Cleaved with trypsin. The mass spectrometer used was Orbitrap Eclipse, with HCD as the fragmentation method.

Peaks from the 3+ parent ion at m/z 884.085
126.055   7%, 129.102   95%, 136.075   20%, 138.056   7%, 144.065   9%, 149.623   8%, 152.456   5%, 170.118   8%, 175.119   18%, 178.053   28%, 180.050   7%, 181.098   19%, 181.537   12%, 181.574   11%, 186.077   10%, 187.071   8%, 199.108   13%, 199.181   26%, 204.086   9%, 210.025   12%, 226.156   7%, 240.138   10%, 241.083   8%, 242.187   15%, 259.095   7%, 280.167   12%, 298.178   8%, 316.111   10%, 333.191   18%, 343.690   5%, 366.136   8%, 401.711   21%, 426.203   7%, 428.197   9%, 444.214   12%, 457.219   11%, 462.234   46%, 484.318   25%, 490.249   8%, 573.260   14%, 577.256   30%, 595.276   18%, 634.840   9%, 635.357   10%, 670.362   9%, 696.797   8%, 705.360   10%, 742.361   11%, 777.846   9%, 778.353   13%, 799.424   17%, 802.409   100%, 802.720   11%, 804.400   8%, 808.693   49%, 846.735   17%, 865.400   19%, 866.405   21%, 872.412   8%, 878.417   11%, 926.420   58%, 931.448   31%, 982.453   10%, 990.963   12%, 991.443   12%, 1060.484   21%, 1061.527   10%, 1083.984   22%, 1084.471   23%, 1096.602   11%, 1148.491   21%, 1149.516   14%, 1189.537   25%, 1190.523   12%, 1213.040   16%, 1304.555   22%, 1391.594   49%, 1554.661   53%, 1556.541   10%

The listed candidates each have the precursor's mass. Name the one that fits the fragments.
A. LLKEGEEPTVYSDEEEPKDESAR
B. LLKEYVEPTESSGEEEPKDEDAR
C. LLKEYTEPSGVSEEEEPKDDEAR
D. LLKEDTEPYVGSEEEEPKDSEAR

(A)

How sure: 99%
Peak assignments:
136.075,imm(Y)
175.119,y1
181.098,internal PT-H2O
187.071,internal EG
199.108,internal PT
199.181,a2
226.156,internal PK
241.083,internal EE-H2O
242.187,internal LK
259.095,internal EE
280.167,internal PTV-H2O
298.178,internal PTV
333.191,y3
401.711,y7^2
444.214,y4-H2O
457.219,y8-H2O^2
462.234,y4
484.318,b4
490.249,b9-H2O^2
577.256,y5
595.276,y10^2
705.360,y6
777.846,y13^2
778.353,y13^2 13C
799.424,b7
802.409,y7
808.693,y21^3
878.417,precursor-NH3^3
926.420,y16^2
931.448,y8
1060.484,y9
1083.984,y19^2
1096.602,b10
1148.491,y20^2
1189.537,y10
1304.555,y11
1391.594,y12
1554.661,y13